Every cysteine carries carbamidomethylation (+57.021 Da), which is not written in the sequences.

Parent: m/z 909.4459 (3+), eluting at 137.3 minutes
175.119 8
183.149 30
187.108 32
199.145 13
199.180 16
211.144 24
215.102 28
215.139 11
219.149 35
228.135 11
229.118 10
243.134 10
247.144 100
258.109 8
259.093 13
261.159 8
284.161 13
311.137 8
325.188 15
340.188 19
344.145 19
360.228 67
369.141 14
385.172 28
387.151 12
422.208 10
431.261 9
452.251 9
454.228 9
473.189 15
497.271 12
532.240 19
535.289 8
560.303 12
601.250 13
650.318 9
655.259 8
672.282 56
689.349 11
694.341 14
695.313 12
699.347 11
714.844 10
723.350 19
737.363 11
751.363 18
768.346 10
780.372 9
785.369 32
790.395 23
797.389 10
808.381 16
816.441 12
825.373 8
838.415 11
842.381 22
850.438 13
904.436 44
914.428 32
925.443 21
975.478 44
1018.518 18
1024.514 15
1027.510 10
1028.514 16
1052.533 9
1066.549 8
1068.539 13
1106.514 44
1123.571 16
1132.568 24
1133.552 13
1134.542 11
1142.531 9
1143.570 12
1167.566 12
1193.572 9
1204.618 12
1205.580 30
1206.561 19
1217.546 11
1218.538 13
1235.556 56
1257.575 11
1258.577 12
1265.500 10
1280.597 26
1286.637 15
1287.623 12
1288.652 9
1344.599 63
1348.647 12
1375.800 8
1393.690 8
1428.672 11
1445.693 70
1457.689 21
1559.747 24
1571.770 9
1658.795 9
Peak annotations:
* 187.11 = a2
* 215.10 = b2
* 284.16 = int(LGP[Oxidation])
* 325.19 = int(NPI)
* 340.19 = int(PIE)
* 344.15 = b3
* 369.14 = int(EEQ-H2O)
* 387.15 = int(EEQ)
* 431.26 = y4
* 454.23 = int(NPIE)
* 473.19 = b4
* 560.30 = y5
* 601.25 = b5
* 655.26 = b6-NH3
* 672.28 = b6
* 689.35 = y6
* 714.84 = y13-NH3 2+
* 723.35 = y13 2+
* 768.35 = b7-NH3
* 780.37 = y14 2+
* 785.37 = b7
* 790.40 = y7
* 825.37 = b8-NH3
* 842.38 = b8
* 904.44 = y8
* 975.48 = y9
* 1106.51 = y10
* 1217.55 = y11-H2O
* 1218.54 = y11-NH3
* 1235.56 = y11
* 1348.65 = y12
* 1428.67 = y13-NH3
* 1445.69 = y13
* 1559.75 = y14
* 1658.80 = y15
Call: DVEEQALGP[Oxidation]IVNPIEMANTEENAVK
Posterior probability: 0.99
Formula: C115H188N30O44S
Monoisotopic mass: 2725.3116 Da
Error: +1.6 ppm
Share of listed intensity explained: 41%
Source protein: Cytochrome c peroxidase (cpx, O66533)
Position in protein: 122-146
Species: Aquifex aeolicus
Neutral mass: 2725.316 Da
Order not fixed by the main ion series: D1-V2, P9-I10, N22-K25

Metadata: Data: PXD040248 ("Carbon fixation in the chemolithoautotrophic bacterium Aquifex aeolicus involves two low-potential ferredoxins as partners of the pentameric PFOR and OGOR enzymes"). This sample is of Aquifex aeolicus origin. Sample conditions: strain: VF5; material: cells; medium: SME mineral medium with thiosulfate under H2/CO2; time: late exponential phase; extract: total protein extract (5% SDS), S-Trap digestion. enzyme=trypsin. Peptides were fragmented with HCD and the spectra were recorded on Q Exactive.